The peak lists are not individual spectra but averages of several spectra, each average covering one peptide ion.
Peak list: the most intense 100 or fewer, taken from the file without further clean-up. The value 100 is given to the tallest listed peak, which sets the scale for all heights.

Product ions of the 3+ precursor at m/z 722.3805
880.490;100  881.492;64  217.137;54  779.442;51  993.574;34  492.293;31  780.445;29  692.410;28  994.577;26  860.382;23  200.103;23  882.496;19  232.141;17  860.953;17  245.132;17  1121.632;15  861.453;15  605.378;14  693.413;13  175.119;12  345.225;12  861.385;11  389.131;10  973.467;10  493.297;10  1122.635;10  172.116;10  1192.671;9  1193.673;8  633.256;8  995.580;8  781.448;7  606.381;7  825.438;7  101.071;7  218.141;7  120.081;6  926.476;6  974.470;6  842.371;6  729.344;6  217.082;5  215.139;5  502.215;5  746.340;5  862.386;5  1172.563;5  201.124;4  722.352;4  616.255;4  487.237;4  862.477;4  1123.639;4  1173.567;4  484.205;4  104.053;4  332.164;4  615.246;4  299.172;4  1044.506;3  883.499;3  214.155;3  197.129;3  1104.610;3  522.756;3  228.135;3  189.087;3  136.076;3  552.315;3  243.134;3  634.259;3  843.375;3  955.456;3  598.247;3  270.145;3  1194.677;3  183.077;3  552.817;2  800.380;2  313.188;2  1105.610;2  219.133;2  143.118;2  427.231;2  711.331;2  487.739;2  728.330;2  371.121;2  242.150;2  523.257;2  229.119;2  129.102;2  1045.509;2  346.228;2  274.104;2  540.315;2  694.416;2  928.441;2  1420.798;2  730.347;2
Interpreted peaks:
| m/z | ion |
|---|---|
| 175.119 | y1 +R |
| 232.141 | y2 +G |
| 345.225 | y3 +L |
| 492.293 | y4 +F |
| 605.378 | y5 +L |
| 692.410 | y6 +S |
| 779.442 | y7 +S |
| 880.490 | y8 +T |
| 993.574 | y9 +I |
| 1121.632 | y10 +Q |
| 1192.671 | y11 +A |
| 245.132 | b2 +MI |
| 332.164 | b3 +S |
| 633.256 | b6 +EGD |
| 746.340 | b7 +I |
| 860.382 | b9 +GG |
| 973.467 | b10 +I |
| 1044.506 | b11 +A |
| 1172.563 | b12 +Q |
| 862.477 | y8-H2O |
| 1104.610 | y10-NH3 |
| 552.315 | y10-H2O 2+ |
| 615.246 | b6-H2O |
| 728.330 | b7-H2O |
| 842.371 | b9-H2O |
| 955.456 | b10-H2O |
| 217.137 | a2 |
| 189.087 | internal TS |
| 197.129 | internal IT-H2O |
| 200.103 | internal AQ |
| 201.124 | internal IS |
| 214.155 | internal QI-CO |
| 215.139 | internal IT |
| 217.082 | internal SE |
| 228.135 | internal IGG |
| 229.119 | internal DI |
| 242.150 | internal QI |
| 274.104 | internal SEG |
| 299.172 | internal GGIA |
| 313.188 | internal IAQ |
| 389.131 | internal SEGD |
| 101.071 | imm(Q) |
| 104.053 | imm(M) |
| 120.081 | imm(F) |
| 218.141 | a2 13C |
| 346.228 | y3 13C |
| 493.297 | y4 13C |
| 552.817 | y10-H2O 2+ 13C |
| 606.381 | y5 13C |
| 634.259 | b6 13C |
| 693.413 | y6 13C |
| 694.416 | y6 13C2 |
| 780.445 | y7 13C |
| 781.448 | y7 13C2 |
| 843.375 | b9-H2O 13C |
| 861.385 | b9 13C |
| 862.386 | b9 13C2 |
| 881.492 | y8 13C |
| 882.496 | y8 13C2 |
| 883.499 | y8 13C3 |
| 974.470 | b10 13C |
| 994.577 | y9 13C |
| 995.580 | y9 13C2 |
| 1045.509 | b11 13C |
| 1105.610 | y10-NH3 13C |
| 1122.635 | y10 13C |
| 1123.639 | y10 13C2 |
| 1173.567 | b12 13C |
| 1193.673 | y11 13C |
| 1194.677 | y11 13C2 |
Best match: MISEGDIGGIAQITSSLFLGR
Conf.: 99%
Modified residues: none; Chemical formula: C94H157N25O31S; Calculated mass: 2164.1198 Da; From protein: Dual specificity protein phosphatase 14 (DUSP14, O95147)

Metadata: The sample was prepared from Homo sapiens. Fragmentation = HCD.